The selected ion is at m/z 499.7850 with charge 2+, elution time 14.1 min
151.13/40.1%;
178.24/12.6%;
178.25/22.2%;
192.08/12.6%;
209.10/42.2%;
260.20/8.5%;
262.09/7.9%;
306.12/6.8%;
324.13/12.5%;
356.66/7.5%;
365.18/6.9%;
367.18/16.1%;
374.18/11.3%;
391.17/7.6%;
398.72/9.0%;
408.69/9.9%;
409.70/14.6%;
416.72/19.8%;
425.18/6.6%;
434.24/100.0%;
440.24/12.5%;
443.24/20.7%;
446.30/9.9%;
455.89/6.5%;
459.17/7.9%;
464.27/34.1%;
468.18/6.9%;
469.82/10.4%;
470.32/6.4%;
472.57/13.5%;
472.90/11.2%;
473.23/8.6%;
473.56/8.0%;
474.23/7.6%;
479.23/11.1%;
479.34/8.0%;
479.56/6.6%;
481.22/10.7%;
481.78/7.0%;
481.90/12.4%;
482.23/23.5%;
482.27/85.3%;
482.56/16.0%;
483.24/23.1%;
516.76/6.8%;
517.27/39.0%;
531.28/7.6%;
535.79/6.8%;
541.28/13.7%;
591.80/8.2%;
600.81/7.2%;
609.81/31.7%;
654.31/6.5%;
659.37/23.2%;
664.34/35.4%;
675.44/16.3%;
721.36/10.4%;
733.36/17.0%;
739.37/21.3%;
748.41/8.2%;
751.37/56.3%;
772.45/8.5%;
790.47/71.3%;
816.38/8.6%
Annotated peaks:
y2 260.20
y4 446.30
y6 675.44
y7 790.47
y8^2 464.27
b2 209.10
b3 324.13
b4 425.18
b7 739.37
b8^2 434.24
y7-H2O 772.45
b3-H2O 306.12
b7-H2O 721.36
Peptide call: AHDTKSVKL
Certainty: 0.99
Molecular formula: C43H75N13O14; Mass error: -0.2 ppm; Matched intensity: 30%; Protein match: 1-phosphatidylinositol 4,5-bisphosphate phosphodiesterase beta-2 (PLCB2, Q00722); Location: 825-833

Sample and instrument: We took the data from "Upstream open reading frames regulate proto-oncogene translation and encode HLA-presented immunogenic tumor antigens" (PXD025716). Source species: Homo sapiens. Experimental condition: material: CD34-enriched hematopoietic progenitor cells from mobilized blood; clinical group: benign (no hematological malignancy); extract: HLA class I peptides (W6/32 immunoaffinity); method: nano-LC-MS/MS, Orbitrap Fusion Lumos, CID, positive. No protease digestion was performed before the peptides were measured. Fragmentation was done with CID.